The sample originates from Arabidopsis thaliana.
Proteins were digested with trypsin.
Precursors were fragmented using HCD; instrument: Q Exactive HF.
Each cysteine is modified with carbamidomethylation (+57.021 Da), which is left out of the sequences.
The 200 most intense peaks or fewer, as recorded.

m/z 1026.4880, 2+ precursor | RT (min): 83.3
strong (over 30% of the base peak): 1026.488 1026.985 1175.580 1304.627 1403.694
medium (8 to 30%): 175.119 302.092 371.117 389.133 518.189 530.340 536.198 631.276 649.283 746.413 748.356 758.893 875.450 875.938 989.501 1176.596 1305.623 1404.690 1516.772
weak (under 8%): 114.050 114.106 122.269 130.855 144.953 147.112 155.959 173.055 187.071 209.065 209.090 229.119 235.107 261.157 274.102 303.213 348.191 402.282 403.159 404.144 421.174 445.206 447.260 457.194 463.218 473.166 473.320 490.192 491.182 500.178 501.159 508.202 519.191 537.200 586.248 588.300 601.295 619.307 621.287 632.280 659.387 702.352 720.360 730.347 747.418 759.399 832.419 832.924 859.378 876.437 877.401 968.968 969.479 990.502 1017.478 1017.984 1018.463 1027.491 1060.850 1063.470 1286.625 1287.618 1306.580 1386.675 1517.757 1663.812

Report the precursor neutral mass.
2050.961 Da, i.e. (m/z − 1.00728) × 2.

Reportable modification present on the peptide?
No reportable modification.

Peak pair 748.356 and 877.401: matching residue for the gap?
Gap 129.045: glutamate (E), residue mass 129.043.

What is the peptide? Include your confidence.
  DGESFIVEWNESEGAVKR | 0.99

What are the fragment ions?
1026.488 = prec^2, 1026.985 = prec^2 M+1, 1304.627 = y11, 1403.694 = y12, 1175.580 = y10, 518.189 = b5-H2O, 989.501 = y9, 536.198 = b5, 649.283 = b6, 1305.623 = y11 M+1, 1404.690 = y12 M+1, 175.119 = y1, 1516.772 = y13, 530.340 = y5, 746.413 = y7, 748.356 = b7, 875.938 = y15^2, 371.117 = b4-H2O, 389.133 = b4, 875.450 = y8, 758.893 = y13^2, 631.276 = b6-H2O, 303.213 = y2, 968.968 = y17^2, 508.202 = a5, 1017.478 = prec-H2O^2, 990.502 = y9 M+1, 621.287 = a6, 876.437 = y15^2 M+1, 702.352 = y12^2, 877.401 = b8, 1017.984 = prec-H2O^2 M+1, 348.191 = SFI internal, 1027.491 = prec^2 M+2, 402.282 = y3, 187.071 = GE internal, 832.924 = y14^2 M+1, 730.347 = b7-H2O, 1306.580 = b11, 1063.470 = b9, 832.419 = y14^2, 759.399 = y13^2 M+1, 659.387 = y6, 1386.675 = y12-NH3, 235.107 = SF internal, 473.320 = y4, 859.378 = b8-H2O, 720.360 = a7, 274.102 = a3, 519.191 = b5-H2O M+1, 1286.625 = y11-H2O, 447.260 = SFIV internal, 1663.812 = y14, 747.418 = y7 M+1, 173.055 = b2, 421.174 = GESF internal, 1287.618 = y11-H2O M+1, 588.300 = y10^2, 632.280 = b6-H2O M+1, 537.200 = b5 M+1, 229.119 = VE internal

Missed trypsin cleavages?
Yes, 1; the enzyme did not cut after K17.

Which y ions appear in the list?
y1, y2, y3, y4, y5, y6, y7, y8, y9, y10, y11, y12, y13, y14, y15 and y17.

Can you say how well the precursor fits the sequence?
We calculate m/z 1026.4871, so the error is +0.9 ppm.